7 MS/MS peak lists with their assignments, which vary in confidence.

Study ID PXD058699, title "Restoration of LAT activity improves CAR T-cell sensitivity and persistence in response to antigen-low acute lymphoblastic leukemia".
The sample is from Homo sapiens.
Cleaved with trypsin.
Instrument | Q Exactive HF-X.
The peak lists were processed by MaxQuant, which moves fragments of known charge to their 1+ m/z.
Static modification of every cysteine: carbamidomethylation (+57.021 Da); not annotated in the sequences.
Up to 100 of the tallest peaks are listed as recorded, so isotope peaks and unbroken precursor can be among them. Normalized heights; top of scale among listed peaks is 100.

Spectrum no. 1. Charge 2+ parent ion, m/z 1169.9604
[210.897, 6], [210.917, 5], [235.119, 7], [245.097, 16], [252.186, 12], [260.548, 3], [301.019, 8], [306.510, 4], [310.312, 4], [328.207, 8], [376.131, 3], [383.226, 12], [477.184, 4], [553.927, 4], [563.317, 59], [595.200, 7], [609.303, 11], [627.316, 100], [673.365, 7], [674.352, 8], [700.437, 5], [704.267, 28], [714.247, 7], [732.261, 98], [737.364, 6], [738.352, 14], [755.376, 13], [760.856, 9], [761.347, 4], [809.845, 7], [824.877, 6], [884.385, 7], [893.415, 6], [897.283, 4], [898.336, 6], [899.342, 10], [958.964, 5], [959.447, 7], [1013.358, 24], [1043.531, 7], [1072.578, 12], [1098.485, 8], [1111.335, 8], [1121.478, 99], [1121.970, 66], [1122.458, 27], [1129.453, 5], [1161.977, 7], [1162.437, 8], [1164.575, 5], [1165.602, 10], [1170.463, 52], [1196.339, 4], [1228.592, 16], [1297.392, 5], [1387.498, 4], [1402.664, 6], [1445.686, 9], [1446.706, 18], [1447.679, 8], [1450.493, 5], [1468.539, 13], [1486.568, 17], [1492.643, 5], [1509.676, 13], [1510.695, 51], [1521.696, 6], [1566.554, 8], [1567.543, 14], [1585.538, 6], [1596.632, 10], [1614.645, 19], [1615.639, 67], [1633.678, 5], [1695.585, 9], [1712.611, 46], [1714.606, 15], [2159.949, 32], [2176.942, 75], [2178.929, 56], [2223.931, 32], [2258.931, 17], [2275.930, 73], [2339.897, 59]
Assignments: y2 = 252.19, y3 = 383.23, y5 = 627.32, y6 = 755.38, y11 = 1228.59, b6 = 595.20, b7 = 732.26, b10 = 1111.34, b12 = 1297.39, b16 = 1712.61, y5-CH4SO = 563.32, y5-H2O = 609.30, y6-H2O = 737.36, y6-NH3 = 738.35, y14-H3PO4 = 1509.68, b7-H2O = 714.25, b9-H3PO4 = 898.34, b10-H3PO4 = 1013.36, b14-H3PO4 = 1387.50, b15-H3PO4 = 1486.57, b15-H2O = 1566.55, b16-H3PO4 = 1614.65, b16-NH3 = 1695.59, a7 = 704.27, internal-PM[+15.9949]MT = 477.18
ID: YGGDSDHPS[+79.9663]DGETSVQPM[+15.9949]MTK[+4.0251] (90%); or YGGDSDHPS[+79.9663]DGETSVQPMM[+15.9949]TK[+4.0251] (5%)
The peaks do not settle the modification site.
Calculated mass: 2337.9069 Da
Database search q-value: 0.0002
Source protein: Microprocessor complex subunit DGCR8 (DGCR8, Q8WYQ5)
Order not shown by the fragments: Y1-D6, P8-D10, G11-E12, T13-V15, P17-M18, T20-K21

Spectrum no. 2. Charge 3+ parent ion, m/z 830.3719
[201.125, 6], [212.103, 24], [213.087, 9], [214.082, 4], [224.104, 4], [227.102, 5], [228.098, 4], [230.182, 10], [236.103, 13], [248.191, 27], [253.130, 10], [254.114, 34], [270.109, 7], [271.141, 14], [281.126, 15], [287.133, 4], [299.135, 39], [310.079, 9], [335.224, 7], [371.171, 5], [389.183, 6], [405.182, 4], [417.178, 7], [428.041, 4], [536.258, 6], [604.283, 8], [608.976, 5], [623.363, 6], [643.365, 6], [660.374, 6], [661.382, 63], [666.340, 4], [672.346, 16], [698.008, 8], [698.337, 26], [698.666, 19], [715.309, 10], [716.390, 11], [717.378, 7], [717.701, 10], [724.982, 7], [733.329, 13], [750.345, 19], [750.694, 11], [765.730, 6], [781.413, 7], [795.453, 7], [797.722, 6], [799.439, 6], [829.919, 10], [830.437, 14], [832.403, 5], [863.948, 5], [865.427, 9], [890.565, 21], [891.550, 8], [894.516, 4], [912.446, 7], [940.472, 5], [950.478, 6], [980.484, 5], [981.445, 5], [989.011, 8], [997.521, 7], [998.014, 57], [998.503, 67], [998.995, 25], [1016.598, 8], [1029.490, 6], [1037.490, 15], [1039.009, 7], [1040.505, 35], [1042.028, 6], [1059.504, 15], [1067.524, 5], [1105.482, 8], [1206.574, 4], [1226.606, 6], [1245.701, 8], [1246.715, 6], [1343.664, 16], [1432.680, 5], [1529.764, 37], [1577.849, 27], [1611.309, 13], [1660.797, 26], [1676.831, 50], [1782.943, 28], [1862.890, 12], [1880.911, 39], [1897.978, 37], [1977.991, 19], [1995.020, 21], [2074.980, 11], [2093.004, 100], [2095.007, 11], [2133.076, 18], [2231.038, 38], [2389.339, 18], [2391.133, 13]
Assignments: y2 = 248.19, y3 = 335.22, y7 = 661.38, y9 = 890.57, y13²⁺ = 672.35, y14 = 1529.76, y15 = 1676.83, y16²⁺ = 912.45, y17 = 1880.91, y19 = 2093.00, b3 = 310.08, y2-H2O = 230.18, y7-H2O = 643.37, y11-H3PO4 = 1016.60, y13-H3PO4 = 1245.70, y13-H3PO4²⁺ = 623.36, y14-H3PO4²⁺ = 716.39, y17-H3PO4 = 1782.94, y17-H2O = 1862.89, y18-H3PO4 = 1897.98, y19-H3PO4 = 1995.02, y19-H2O = 2074.98, y19-H3PO4²⁺ = 998.01, b3-H3PO4 = 212.10, b4-H3PO4 = 299.14, b8-H3PO4 = 715.31, precursor-H3PO4³⁺ = 797.72, internal-PD = 213.09, internal-PDG = 270.11, internal-TQG = 287.13, internal-PDGF = 417.18
ID: AAS[+79.9663]SPDGFFWTQGS[+79.9663]PK[+4.0251]PGTASPK[+4.0251] (50%); or AASS[+79.9663]PDGFFWTQGS[+79.9663]PK[+4.0251]PGTASPK[+4.0251] (35%); or AAS[+79.9663]SPDGFFWT[+79.9663]QGSPK[+4.0251]PGTASPK[+4.0251] (5%)
The peaks do not settle the modification site.
Source protein: Inactive tyrosine-protein kinase PRAG1 (PRAG1, Q86YV5)

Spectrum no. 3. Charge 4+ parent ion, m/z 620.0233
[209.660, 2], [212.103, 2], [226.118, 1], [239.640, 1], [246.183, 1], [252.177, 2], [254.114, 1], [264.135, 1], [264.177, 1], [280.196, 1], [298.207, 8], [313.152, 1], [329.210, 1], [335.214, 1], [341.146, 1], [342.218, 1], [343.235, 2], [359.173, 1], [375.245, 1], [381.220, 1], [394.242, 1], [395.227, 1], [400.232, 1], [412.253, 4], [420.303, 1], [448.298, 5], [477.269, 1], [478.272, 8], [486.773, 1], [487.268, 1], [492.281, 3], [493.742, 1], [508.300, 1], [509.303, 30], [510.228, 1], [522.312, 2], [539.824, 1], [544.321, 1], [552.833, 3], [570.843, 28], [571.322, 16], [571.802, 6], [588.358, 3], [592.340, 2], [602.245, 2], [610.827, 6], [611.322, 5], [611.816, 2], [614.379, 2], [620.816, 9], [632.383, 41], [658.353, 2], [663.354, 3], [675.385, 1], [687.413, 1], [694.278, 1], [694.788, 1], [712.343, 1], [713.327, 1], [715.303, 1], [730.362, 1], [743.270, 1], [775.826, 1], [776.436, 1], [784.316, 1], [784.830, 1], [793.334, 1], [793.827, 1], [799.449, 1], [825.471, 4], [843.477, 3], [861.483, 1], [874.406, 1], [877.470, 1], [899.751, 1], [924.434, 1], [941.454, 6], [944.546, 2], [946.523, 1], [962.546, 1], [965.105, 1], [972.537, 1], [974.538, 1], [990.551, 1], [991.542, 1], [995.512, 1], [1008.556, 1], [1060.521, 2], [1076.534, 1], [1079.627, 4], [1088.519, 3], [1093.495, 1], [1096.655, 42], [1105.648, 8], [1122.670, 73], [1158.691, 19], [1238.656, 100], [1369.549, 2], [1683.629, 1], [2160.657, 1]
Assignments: nothing assigned
ID: unassigned

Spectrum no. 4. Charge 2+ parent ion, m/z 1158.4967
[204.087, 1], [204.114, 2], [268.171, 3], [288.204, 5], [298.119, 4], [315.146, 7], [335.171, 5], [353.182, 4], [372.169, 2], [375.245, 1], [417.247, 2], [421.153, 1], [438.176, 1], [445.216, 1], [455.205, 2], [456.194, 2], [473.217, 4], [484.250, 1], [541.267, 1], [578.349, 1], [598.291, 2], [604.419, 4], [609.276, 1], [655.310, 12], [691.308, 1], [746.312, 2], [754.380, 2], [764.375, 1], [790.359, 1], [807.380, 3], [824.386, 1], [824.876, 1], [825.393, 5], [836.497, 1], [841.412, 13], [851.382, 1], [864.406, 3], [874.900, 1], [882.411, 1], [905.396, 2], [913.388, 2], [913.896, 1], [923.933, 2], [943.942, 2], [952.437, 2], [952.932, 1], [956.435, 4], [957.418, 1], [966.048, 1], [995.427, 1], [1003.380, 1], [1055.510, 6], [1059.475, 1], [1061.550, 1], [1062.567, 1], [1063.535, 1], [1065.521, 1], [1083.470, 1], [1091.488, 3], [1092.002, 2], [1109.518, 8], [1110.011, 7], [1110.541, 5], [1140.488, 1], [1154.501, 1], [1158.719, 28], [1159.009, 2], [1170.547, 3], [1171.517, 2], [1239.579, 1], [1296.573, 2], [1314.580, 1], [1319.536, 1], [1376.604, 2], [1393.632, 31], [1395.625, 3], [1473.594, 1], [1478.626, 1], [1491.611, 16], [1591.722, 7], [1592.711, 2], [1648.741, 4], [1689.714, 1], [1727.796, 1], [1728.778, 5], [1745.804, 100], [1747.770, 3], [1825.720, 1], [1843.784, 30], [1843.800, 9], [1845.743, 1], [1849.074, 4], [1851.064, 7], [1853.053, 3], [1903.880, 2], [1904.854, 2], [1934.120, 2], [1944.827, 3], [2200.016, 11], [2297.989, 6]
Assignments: y2 = 268.17, y4 = 484.25, y5 = 541.27, y6 = 598.29, y7 = 655.31, y8 = 754.38, y9 = 841.41, y10 = 956.44, y11 = 1055.51, y12 = 1170.55, y15 = 1491.61, y15²⁺ = 746.31, y17 = 1689.71, y19 = 1843.78, y20 = 1944.83, b2 = 315.15, b3 = 372.17, b4 = 473.22, b8 = 825.39, y9-NH3 = 824.39, y13-H2O = 1319.54, y14-H3PO4 = 1296.57, y15-H3PO4 = 1393.63, y15-H2O = 1473.59, y17-H3PO4 = 1591.72, y18-H3PO4 = 1648.74, y18-H3PO4²⁺ = 824.88, y19-H3PO4 = 1745.80, y19-H2O²⁺ = 913.39, y20-H3PO4²⁺ = 923.93, y21-H3PO4 = 1903.88, y21-H3PO4²⁺ = 952.44, b2-NH3 = 298.12, b4-H2O = 455.21, b4-NH3 = 456.19, b6-H2O = 609.28, b8-H2O = 807.38, precursor-H3PO4²⁺ = 1109.52, internal-TPGP = 353.18, y19-H2O²⁺ 13C = 913.90, y21-H3PO4²⁺ 13C = 952.93, precursor-H3PO4²⁺ 13C = 1110.01, y17-H3PO4 13C = 1592.71
ID: WQGTPGPTPGS[+79.9663]DVDSVGGGSESR[+6.0201] (99%)
Calculated mass: 2314.9799 Da
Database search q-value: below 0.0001
Source protein: GEM-interacting protein (GMIP, Q9P107)
Order not shown by the fragments: W1-Q2, P5-G6, P7-T8, P9-S11, S20-E21, S22-R23

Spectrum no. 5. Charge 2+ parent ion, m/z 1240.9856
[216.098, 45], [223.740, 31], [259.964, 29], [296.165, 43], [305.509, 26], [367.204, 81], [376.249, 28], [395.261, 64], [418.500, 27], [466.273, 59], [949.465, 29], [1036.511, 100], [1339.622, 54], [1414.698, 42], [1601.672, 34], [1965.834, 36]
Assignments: y2 = 296.17, y3 = 367.20, y4 = 466.27, b2 = 216.10, y9-H3PO4 = 949.47, y10-H3PO4 = 1036.51
ID: SQSSS[+79.9663]LLDM[+15.9949]GNMSAS[+79.9663]DLDVADR[+6.0201] (15%); or SQS[+79.9663]SSLLDM[+15.9949]GNMSAS[+79.9663]DLDVADR[+6.0201] (10%); or SQSS[+79.9663]SLLDM[+15.9949]GNMSAS[+79.9663]DLDVADR[+6.0201] (10%); or something else (65%)
The peaks do not settle the modification site.

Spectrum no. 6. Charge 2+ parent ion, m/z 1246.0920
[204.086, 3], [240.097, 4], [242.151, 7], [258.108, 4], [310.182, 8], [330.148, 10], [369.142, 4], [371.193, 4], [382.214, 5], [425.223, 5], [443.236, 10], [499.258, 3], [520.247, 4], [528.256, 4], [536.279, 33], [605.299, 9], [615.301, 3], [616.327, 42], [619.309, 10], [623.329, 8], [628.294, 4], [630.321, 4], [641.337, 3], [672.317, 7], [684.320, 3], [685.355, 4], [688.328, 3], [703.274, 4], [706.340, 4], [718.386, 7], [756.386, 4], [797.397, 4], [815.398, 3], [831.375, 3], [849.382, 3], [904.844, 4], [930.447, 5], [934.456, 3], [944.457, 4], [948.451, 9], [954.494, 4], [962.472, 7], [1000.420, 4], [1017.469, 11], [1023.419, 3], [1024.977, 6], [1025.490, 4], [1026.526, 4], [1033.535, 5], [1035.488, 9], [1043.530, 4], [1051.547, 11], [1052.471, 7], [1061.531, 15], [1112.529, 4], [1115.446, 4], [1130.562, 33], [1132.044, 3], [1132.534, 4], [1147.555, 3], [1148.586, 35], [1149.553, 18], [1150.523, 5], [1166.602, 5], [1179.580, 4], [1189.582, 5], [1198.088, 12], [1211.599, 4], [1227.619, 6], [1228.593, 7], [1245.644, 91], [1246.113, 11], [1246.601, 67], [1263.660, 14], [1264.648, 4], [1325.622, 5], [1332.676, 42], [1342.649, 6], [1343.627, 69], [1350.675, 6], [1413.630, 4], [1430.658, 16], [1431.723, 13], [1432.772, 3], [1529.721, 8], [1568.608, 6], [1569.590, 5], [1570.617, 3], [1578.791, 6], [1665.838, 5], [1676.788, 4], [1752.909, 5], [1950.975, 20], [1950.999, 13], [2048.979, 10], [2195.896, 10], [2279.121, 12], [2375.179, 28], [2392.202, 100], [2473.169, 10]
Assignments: y3 = 382.21, y5 = 616.33, y9 = 1052.47, y12 = 1343.63, y12²⁺ = 672.32, y13 = 1430.66, y14 = 1529.72, y15 = 1676.79, y19 = 2048.98, y19²⁺ = 1024.98, b4 = 443.24, b6 = 641.34, b8 = 815.40, b9 = 962.47, b10 = 1061.53, b11 = 1148.59, b13 = 1342.65, y6-H3PO4 = 685.36, y7-H3PO4 = 756.39, y9-H3PO4 = 954.49, y10-H3PO4 = 1051.55, y12-H2O = 1325.62, y13-H3PO4 = 1332.68, y13-NH3 = 1413.63, y14-H3PO4 = 1431.72, y15-H3PO4 = 1578.79, y16-H3PO4 = 1665.84, y17-H3PO4 = 1752.91, y19-H3PO4 = 1950.98, y20-H3PO4²⁺ = 1026.53, y21-H2O²⁺ = 1132.04, b4-H2O = 425.22, b6-H2O = 623.33, b8-H2O = 797.40, b9-H2O = 944.46, b10-H2O = 1043.53, b11-H2O = 1130.56, b12-H2O = 1227.62, internal-PMT = 330.15, internal-PTSSFV = 619.31
ID: IPMTPTSSFVSPPPPTAS[+79.9663]PHSNR[+6.0201] (99%)
Calculated mass: 2490.1710 Da
Source protein: Interferon regulatory factor 2-binding protein 2 (IRF2BP2, Q7Z5L9)
Order not shown by the fragments: I1-T4, P5-T6, P15-S18, P19-H20, S21-R23

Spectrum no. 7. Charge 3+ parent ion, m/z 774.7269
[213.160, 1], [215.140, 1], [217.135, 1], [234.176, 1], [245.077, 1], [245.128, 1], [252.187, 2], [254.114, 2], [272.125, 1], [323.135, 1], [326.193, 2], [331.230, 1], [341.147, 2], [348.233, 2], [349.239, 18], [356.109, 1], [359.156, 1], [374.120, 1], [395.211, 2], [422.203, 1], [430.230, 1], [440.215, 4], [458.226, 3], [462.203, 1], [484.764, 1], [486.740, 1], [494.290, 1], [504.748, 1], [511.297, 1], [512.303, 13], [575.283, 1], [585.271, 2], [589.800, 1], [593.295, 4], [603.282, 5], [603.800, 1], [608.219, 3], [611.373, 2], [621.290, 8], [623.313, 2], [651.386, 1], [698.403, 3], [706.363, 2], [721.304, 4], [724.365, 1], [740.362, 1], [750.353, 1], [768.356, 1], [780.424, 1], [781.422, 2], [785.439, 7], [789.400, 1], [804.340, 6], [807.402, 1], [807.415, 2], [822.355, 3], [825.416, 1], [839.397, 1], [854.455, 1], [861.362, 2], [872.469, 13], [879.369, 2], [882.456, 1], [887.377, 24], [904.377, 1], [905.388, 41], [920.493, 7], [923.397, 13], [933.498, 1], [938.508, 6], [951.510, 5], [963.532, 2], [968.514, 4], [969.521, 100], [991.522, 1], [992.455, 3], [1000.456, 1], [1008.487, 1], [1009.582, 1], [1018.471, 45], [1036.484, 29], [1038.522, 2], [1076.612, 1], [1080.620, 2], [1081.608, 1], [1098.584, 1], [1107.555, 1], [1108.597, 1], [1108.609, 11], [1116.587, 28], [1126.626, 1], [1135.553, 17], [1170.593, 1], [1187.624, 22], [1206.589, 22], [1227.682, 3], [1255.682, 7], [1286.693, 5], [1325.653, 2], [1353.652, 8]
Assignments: y2 = 252.19, y3 = 349.24, y4 = 512.30, y5 = 611.37, y6 = 698.40, y7 = 785.44, y8 = 872.47, y9 = 969.52, y10 = 1116.59, y11 = 1187.62, y12 = 1286.69, b2 = 326.19, b4 = 608.22, b5 = 721.30, b6 = 822.36, b7 = 923.40, b7²⁺ = 462.20, b8 = 1036.48, b9 = 1135.55, b10 = 1206.59, b10²⁺ = 603.80, b11 = 1353.65, y2-H2O = 234.18, y3-H2O = 331.23, y4-H2O = 494.29, y8-H2O = 854.46, y9-H2O = 951.51, y10-H2O = 1098.58, y11-NH3 = 1170.59, b3-H3PO4 = 395.21, b6-H2O = 804.34, b7-H3PO4 = 825.42, b7-H2O = 905.39, b8-H3PO4 = 938.51, b8-H2O = 1018.47, b10-H3PO4 = 1108.61, b11-H3PO4 = 1255.68, b15-H3PO4²⁺ = 807.42, a8 = 1008.49, a9 = 1107.56, internal-LV = 213.16, internal-LT = 215.14, internal-FP-CO = 217.14, internal-FP = 245.13, internal-PSS-H2O = 254.11, internal-PSS = 272.13, internal-PSSS = 359.16, internal-PSSSV = 458.23, internal-PSSSVY = 621.29
ID: R[+6.0201]YS[+79.9663]DLTTLVAFPSSSVYPTK[+4.0251] (99%)
Calculated mass: 2321.1590 Da
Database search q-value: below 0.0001
Source protein: DNA replication licensing factor MCM3 (MCM3, P25205)
Order not shown by the fragments: R1-Y2, S3-D4, T19-K20